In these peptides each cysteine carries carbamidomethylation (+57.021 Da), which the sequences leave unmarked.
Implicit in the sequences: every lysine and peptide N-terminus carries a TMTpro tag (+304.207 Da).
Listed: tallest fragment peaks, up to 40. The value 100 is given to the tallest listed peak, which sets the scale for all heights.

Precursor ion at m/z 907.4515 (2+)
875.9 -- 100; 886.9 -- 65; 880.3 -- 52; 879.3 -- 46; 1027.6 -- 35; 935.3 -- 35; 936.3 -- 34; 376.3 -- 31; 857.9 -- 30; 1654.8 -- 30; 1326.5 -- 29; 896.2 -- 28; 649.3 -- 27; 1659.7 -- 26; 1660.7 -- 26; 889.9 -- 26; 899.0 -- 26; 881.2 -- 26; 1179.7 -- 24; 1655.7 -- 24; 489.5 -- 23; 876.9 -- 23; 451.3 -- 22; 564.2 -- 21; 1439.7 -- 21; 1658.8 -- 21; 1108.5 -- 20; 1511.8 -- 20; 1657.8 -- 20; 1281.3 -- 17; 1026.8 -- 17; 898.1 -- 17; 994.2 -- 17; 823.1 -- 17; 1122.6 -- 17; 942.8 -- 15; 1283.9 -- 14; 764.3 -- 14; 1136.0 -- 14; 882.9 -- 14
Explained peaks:
564.2 → y4+
935.3 → y7+
376.3 → b1+
489.5 → b2+
764.3 → b5+
879.3 → b6+
Match: ALFAGDIEEMEER (confidence 90%)
Molecular formula: C72[13C]7H125N17[15N]2O27S
Cleavages seen: 5 of 12
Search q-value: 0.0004
From protein: Zinc phosphodiesterase ELAC protein 2 (ELAC2, Q9BQ52)
Position in protein: 769-781
Organism: Homo sapiens
Observed mass: 1812.888 Da
Order not shown by the fragments: F3-G5, I7-E9, M10-R13

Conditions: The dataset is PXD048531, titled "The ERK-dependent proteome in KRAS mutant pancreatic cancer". This one is from Homo sapiens. Sample details: material: cultured cells; health: pancreatic ductal adenocarcinoma (KRAS mutant); extract: total peptides (global proteome); multiplexed conditions: SCH772984 1 uM vs vehicle (DMSO), 1 h and 24 h; fraction: 8. The digesting enzyme was trypsin. Fragment spectra were generated by CID and measured on Orbitrap Fusion Lumos. Fragment tolerance: 0.5 m/z.